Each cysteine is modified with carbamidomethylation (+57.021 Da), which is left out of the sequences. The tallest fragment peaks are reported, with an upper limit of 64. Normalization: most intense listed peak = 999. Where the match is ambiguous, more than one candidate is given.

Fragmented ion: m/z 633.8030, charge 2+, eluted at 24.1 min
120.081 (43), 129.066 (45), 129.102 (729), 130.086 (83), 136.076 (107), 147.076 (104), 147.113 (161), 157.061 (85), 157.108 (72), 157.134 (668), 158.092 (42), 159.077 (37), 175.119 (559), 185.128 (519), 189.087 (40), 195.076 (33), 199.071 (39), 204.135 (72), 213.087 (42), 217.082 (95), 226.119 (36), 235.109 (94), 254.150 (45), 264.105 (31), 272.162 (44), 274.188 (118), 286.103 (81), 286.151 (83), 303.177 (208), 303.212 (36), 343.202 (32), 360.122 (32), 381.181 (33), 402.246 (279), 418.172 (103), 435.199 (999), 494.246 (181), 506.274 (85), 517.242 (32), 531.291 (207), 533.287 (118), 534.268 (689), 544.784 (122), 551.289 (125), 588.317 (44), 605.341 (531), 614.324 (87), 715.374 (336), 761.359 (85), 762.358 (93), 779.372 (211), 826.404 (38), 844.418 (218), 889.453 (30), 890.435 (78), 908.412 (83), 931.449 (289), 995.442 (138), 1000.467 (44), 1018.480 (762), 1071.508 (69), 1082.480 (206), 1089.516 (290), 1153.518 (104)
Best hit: IASSEM[Oxidation]TEVQR
Confidence: 99%
Intensity explained: 50%; Bond coverage: 9 of 10; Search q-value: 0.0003; Source protein: CoA-substrate-specific enzyme activase domain protein (TDE_1695, Q73M16); Protein positions: 330-340
Interpreted peaks:
120.081 43 ?
129.066 45 ?
129.102 729 ?
130.086 83 ?
136.076 107 ?
147.076 104 ?
147.113 161 ?
157.061 85 ?
157.108 72 y1-H2O+
157.134 668 a2+
158.092 42 y1-NH3+
159.077 37 ?
175.119 559 y1+
185.128 519 b2+
189.087 40 ?
195.076 33 ?
199.071 39 ?
204.135 72 ?
213.087 42 ?
217.082 95 ?
226.119 36 ?
235.109 94 ?
254.150 45 b3-H2O+
264.105 31 ?
272.162 44 b3+
274.188 118 ?
286.103 81 ?
286.151 83 y2-NH3+
303.177 208 y2+
303.212 36 ?
343.202 32 ?
360.122 32 ?
381.181 33 y6-H2O++
402.246 279 y3+
418.172 103 ?
435.199 999 ?
494.246 181 ?
506.274 85 ?
517.242 32 ?
531.291 207 y4+
533.287 118 ?
534.268 689 ?
544.784 122 ?
551.289 125 ?
588.317 44 ?
605.341 531 ?
614.324 87 y5-H2O+
715.374 336 y6-CH4SO+
761.359 85 y6-H2O+
762.358 93 ?
779.372 211 y6+
826.404 38 ?
844.418 218 y7-CH4SO+
889.453 30 ?
890.435 78 ?
908.412 83 y7+
931.449 289 y8-CH4SO+
995.442 138 y8+
1000.467 44 ?
1018.480 762 y9-CH4SO+
1071.508 69 ?
1082.480 206 y9+
1089.516 290 y10-CH4SO+
1153.518 104 y10+

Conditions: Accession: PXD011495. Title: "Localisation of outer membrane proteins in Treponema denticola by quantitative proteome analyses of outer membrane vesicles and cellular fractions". Source organism: Treponema denticola ATCC 35405. Sample details: strain: ATCC 35405. Proteolysis was carried out with trypsin. Instrument: Q Exactive, HCD.